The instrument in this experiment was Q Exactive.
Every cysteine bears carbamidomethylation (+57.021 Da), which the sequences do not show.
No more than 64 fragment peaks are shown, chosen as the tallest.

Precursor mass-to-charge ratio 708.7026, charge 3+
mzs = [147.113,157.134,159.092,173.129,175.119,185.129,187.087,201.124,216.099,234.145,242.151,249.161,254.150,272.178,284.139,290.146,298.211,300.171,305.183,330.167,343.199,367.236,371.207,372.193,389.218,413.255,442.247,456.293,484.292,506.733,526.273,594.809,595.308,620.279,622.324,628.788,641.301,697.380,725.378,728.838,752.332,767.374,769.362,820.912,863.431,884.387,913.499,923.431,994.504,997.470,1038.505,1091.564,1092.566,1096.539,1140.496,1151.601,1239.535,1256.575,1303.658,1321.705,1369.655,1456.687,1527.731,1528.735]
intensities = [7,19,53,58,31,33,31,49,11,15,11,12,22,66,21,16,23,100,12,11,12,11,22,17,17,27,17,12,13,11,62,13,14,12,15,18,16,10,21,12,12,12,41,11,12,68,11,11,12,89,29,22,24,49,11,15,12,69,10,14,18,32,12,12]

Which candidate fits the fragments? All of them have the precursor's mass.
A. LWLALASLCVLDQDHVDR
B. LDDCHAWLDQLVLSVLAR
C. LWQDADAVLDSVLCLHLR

The peptide is LWLALASLCVLDQDHVDR (A). b and y ions that find a matching peak: 18 for A, 1 for B and 2 for C.

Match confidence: 0.99
Matched peaks: 175.119 (y1); 290.146 (y2); 389.218 (y3); 526.273 (y4); 641.301 (y5); 769.362 (y6); 884.387 (y7); 997.470 (y8); 1096.539 (y9); 1256.575 (y10); 628.788 (y10 2+); 1369.655 (y11); 1456.687 (y12); 1527.731 (y13); 820.912 (y14 2+); 300.171 (b2); 413.255 (b3); 484.292 (b4); 371.207 (y3-H2O); 752.332 (y6-NH3); 1239.535 (y10-NH3); 620.279 (y10-NH3 2+); 272.178 (a2); 456.293 (a4); 157.134 (LA-CO internal); 173.129 (SL-CO internal); 185.129 (LA internal); 201.124 (SL internal); 298.211 (LAL internal); 343.199 (ALAS internal); 159.092 (Imm-W); 1528.735 (y13 isotope)